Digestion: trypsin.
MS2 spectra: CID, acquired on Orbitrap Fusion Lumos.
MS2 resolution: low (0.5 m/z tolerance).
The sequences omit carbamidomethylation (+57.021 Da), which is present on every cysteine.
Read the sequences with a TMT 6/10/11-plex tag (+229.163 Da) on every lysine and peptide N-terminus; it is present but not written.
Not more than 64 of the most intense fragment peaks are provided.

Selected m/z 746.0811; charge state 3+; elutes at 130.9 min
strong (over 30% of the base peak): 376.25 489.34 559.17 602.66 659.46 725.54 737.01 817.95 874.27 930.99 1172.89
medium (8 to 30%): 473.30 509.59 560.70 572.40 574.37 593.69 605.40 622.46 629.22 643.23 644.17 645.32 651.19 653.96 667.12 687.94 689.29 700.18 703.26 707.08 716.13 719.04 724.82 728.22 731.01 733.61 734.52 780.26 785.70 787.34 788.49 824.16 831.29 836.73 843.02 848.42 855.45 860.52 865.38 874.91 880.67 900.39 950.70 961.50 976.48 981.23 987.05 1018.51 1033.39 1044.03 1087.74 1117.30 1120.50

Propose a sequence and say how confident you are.
1. EEVVTIDTWM[Oxidation]QGLLK, very strong

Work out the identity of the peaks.
376.25,y1
489.34,y2
602.66,y3
659.46,y4
1120.50,y7
900.39,b6
817.95,b12++
874.27,b13++
930.99,b14++
559.17,b8++ or a3
725.54,y10++ or b10++
787.34,b5 or y5

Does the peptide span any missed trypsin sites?
Zero missed sites.

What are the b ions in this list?
b6, b12, b13 and b14.